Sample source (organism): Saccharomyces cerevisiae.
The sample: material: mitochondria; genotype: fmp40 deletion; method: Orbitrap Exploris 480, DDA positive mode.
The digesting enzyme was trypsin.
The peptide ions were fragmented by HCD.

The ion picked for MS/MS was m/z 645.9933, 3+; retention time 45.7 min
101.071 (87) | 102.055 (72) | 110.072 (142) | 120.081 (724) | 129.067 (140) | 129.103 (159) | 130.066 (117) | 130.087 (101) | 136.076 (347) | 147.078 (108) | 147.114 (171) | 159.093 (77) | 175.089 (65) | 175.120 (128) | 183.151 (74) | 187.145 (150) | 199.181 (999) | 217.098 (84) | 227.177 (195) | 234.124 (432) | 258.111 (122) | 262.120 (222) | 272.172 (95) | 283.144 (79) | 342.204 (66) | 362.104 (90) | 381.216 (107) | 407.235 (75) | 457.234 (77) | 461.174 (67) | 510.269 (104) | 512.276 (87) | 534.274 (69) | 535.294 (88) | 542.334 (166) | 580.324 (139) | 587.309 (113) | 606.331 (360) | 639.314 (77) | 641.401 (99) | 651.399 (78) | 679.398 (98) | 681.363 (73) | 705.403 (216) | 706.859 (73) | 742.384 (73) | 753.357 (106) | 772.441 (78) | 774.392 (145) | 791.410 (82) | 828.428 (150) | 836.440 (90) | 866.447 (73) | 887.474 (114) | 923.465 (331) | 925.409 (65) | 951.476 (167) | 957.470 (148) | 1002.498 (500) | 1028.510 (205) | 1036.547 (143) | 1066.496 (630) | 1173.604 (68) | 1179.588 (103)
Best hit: SSTLM[+15.9949]LNHLGLNEYATR
Estimated confidence: 0.99
PTMs: oxidation on M5
Theoretical neutral mass: 1934.9520 Da
Error: +3.1 ppm
Backbone bonds with an ion: 9 of 16
From protein: Isocitrate dehydrogenase [NAD] subunit 1, mitochondrial (IDH1, P28834)
Protein's organism: Saccharomyces cerevisiae
Observed mass: 1934.958 Da
Specificity: one end was not made by the enzyme
Peak annotations: [(175.120, "y1+"), (510.269, "y4+"), (639.314, "y5+"), (753.357, "y6+"), (866.447, "y7+"), (923.465, "y8+"), (1036.547, "y9+"), (1173.604, "y10+"), (587.309, "y10++"), (774.392, "y13++"), (258.111, "b3-H2O+"), (147.078, "a2+"), (102.055, "imm. E"), (110.072, "imm. H"), (136.076, "imm. Y")]